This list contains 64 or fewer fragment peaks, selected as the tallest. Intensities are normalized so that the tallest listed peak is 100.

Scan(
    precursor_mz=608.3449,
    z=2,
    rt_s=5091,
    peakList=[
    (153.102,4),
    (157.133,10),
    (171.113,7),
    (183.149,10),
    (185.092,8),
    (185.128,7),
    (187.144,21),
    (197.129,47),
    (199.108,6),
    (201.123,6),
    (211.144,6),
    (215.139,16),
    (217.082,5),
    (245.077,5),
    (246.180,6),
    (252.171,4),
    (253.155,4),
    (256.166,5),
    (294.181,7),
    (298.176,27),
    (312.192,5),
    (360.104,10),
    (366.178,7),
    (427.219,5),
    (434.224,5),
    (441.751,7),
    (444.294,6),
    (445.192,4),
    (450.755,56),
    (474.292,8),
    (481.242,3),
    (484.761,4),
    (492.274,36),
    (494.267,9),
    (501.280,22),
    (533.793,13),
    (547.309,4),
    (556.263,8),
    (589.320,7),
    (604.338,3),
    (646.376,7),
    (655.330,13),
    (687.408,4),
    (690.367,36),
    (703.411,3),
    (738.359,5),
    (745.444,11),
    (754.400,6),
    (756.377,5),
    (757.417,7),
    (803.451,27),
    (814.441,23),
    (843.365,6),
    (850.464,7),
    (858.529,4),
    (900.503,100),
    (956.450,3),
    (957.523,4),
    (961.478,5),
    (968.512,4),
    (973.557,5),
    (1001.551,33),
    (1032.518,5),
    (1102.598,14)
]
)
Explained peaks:
y8 900.503
y8(2+) 450.755
b2-H2O 197.129
y9-H2O(2+) 492.274
y6 690.367
y9 1001.551
y7 803.451
b3-H2O 298.176
y9(2+) 501.280
a2 187.144
b2 215.139
y10 1102.598
int(PLTDEV) 655.330
int(PL-CO) 183.149
int(PLTDE) 556.263
y4 474.292
y5 589.320
int(TP-CO) 171.113
int(TPL-H2O) 294.181
y8-H2O(2+) 441.751
int(PL) 211.144
y2 246.180
int(TP) 199.108
int(TD) 217.082
int(DE) 245.077
int(PLTD) 427.219
int(TPL) 312.192
int(TDEV) 445.192
Likeliest peptide: ITTPLTDEVVK
Estimated confidence: confident, 99%
Formula: C54H94N12O19
Calculated monoisotopic mass: 1214.6758 Da
Share of listed intensity explained: 71%
Bonds covered: 8 of 10
Source protein: C-terminal fumarate hydratase, class I (fumX, O67590)
Protein positions: 5-15
Measured neutral mass: 1214.675 Da
Residues the ladder does not order: E8-V9, V10-K11
Looks chimeric with: AIAM[+15.9949]GPTDGLVR, 2+, precursor 608.82. Ions: b2 185.128, b3 256.166, y4 444.294, y7 757.417, y8 814.441, y9 961.478, y10 1032.518

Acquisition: Taxon: Aquifex aeolicus. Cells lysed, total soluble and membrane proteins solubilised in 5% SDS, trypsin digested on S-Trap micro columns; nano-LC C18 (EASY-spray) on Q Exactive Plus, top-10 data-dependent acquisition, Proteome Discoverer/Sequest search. Digestion was done with trypsin. The method of fragmentation was HCD.